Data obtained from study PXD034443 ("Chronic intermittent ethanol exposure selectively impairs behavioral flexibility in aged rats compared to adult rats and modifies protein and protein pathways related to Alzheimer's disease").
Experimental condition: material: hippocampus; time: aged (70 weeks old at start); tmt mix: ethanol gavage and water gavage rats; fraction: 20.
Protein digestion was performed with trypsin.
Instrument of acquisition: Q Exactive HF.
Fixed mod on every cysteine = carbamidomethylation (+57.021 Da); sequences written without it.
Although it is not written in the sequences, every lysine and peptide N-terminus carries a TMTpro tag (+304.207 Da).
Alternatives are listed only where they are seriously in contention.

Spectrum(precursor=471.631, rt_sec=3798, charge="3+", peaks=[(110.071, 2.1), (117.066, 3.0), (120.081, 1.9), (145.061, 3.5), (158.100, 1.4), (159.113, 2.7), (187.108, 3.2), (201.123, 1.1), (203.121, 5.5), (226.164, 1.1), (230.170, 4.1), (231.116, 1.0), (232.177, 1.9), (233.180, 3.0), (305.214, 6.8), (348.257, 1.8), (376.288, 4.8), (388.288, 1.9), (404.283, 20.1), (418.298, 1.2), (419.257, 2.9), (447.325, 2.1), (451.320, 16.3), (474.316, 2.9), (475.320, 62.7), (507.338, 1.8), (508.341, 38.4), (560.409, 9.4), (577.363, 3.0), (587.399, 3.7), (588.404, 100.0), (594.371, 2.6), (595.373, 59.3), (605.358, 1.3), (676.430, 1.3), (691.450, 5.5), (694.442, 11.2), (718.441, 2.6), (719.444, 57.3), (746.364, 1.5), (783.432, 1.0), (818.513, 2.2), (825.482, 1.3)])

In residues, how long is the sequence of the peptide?
Residue count: 8.

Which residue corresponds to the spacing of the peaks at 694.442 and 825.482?
The distance between the peaks is 131.040, which fits the residue mass of methionine (M), 131.040.

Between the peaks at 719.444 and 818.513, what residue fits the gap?
The spacing comes out at 99.069. That corresponds to valine (V), residue mass 99.068.

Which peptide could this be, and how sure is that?
1. VAIMVSGK (prob. 0.99)

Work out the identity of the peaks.
451.320 y1 +K, 226.164 y1²⁺, 508.341 y2 +G, 595.373 y3 +S, 694.442 y4 +V, 825.482 y5 +M, 404.283 b1 +V, 475.320 b2 +A, 588.404 b3 +I, 719.444 b4 +M, 818.513 b5 +V, 577.363 y3-H2O, 676.430 y4-H2O, 376.288 a1, 447.325 a2, 560.409 a3, 691.450 a4, 117.066 SG-CO internal, 145.061 SG internal, 159.113 VS-CO internal, 187.108 VS internal, 203.121 MV-CO internal, 231.116 MV internal, 305.214 cleaved tag

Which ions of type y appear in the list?
y1, y2, y3, y4 and y5.

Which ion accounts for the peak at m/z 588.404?
The signal at m/z 588.404 corresponds to b3, namely the first 3 residues (VAI), charge 1+.

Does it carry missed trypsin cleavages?
No missed cleavages.